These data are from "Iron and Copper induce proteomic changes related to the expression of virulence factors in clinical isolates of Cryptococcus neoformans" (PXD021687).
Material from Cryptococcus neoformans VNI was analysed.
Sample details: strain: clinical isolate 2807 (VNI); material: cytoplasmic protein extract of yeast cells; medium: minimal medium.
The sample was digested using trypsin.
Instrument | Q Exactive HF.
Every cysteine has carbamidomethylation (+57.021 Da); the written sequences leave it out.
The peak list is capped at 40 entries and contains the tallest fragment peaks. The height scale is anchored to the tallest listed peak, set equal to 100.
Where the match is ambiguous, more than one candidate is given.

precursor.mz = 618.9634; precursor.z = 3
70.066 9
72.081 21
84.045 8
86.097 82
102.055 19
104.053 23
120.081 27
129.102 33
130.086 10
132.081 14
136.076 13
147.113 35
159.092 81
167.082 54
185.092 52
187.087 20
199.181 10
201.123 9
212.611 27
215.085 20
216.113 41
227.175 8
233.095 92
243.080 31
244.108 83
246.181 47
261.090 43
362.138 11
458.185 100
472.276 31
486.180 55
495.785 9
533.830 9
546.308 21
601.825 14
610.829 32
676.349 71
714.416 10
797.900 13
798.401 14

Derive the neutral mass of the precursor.
1853.868 Da, the result of (m/z minus 1.00728) times 3.

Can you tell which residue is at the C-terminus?
The residue is lysine (K).

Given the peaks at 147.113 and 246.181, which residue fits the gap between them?
Gap of 99.068 observed, consistent with residue mass 99.068 for valine (V).

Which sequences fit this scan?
{"EMGWMETYLNKPEVK": "99%"}

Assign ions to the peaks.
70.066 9 P immonium
72.081 21 V immonium
84.045 8 E-H2O immonium
86.097 82 L/I immonium
102.055 19 a1
104.053 23 M immonium
120.081 27 ?
129.102 33 y1-H2O
130.086 10 y1-NH3
132.081 14 ?
136.076 13 Y immonium
147.113 35 y1
159.092 81 W immonium
167.082 54 ?
185.092 52 ?
187.087 20 ?
199.181 10 ?
201.123 9 ?
212.611 27 ?
215.085 20 ?
216.113 41 int(GW-CO)
227.175 8 ?
233.095 92 a2
243.080 31 b2-H2O
244.108 83 int(GW)
246.181 47 y2
261.090 43 b2
362.138 11 int(MET)
458.185 100 ?
472.276 31 y4
486.180 55 b4-H2O
495.785 9 y8²⁺
533.830 9 ?
546.308 21 y9²⁺
601.825 14 y10-H2O²⁺
610.829 32 y10²⁺
676.349 71 y11²⁺
714.416 10 y6
797.900 13 y13²⁺
798.401 14 y13²⁺ 13C

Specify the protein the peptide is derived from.
Carboxypeptidase (CNAG_06640, J9VW70), residues 377 to 391.

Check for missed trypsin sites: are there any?
No.

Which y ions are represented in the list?
y1, y2, y4, y6, y8, y9, y10, y11 and y13.